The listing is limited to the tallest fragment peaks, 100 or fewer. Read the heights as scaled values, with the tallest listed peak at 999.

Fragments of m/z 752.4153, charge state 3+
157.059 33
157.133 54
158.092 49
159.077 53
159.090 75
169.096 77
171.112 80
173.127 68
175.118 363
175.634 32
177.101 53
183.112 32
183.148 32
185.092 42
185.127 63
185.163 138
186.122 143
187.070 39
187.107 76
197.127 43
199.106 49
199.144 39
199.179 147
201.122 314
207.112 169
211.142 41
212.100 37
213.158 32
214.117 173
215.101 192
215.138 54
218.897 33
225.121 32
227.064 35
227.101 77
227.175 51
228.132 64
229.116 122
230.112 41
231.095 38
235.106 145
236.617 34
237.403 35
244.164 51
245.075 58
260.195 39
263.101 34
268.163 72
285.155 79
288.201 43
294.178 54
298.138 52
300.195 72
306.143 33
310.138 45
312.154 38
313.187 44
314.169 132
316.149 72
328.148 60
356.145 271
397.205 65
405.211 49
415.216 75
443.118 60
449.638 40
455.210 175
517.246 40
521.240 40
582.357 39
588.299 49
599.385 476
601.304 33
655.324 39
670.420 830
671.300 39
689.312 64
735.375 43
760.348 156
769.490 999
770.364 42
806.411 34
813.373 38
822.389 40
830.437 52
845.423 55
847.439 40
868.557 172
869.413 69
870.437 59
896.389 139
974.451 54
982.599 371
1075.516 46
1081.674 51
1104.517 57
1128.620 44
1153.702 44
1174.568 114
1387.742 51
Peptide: VDVTPEEVYAAVNVVAPTLIR
ID confidence: 0.99
Chemical formula: C102H167N25O32
Mass error: +1.4 ppm
Bonds covered: 12 of 20
Source protein: Carboxypeptidase (PTTT1_LOCUS55578, A0A8J9X971)
Position in protein: 408-428
Protein's organism: Phaeodactylum tricornutum
Neutral mass: 2254.224 Da
Peak annotations: [(769.490, "y7+"), (670.420, "y6+"), (599.385, "y5+"), (982.599, "y9+"), (175.118, "y1+"), (201.122, "VT internal"), (356.145, "PEE internal"), (215.101, "b2+"), (455.210, "PEEV internal"), (214.117, "VN internal"), (868.557, "y8+"), (207.112, "YA-CO internal"), (199.179, "LI-CO internal"), (235.106, "YA internal"), (186.122, "VN-CO internal"), (314.169, "b3+"), (229.116, "EV internal"), (1174.568, "b11+"), (171.112, "AV internal"), (285.155, "AVN internal"), (169.096, "AP internal"), (227.101, "PE internal"), (187.107, "a2+"), (415.216, "b4+"), (316.149, "DVT internal"), (268.163, "VAP internal"), (300.195, "y5++"), (869.413, "b8+"), (173.127, "VT-CO internal"), (397.205, "b4-H2O+"), (689.312, "PEEVYA internal"), (328.148, "TPE internal"), (215.138, "TL internal"), (298.138, "DVT-H2O internal"), (227.175, "LI internal"), (1081.674, "y10+"), (405.211, "VYAA internal"), (199.106, "TP internal"), (158.092, "y1-NH3+"), (310.138, "TPE-H2O internal"), (313.187, "VNV internal"), (197.127, "TL-H2O internal"), (288.201, "y2+"), (199.144, "VV internal"), (582.357, "y5-NH3+"), (306.143, "YAA internal"), (183.112, "VT-H2O internal")]

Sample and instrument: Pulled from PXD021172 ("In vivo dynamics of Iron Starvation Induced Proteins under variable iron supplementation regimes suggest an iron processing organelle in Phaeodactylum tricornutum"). The sample comes from Phaeodactylum tricornutum. Sample details: material: cells. Enzyme: trypsin. The instrument in this experiment was Q Exactive Plus.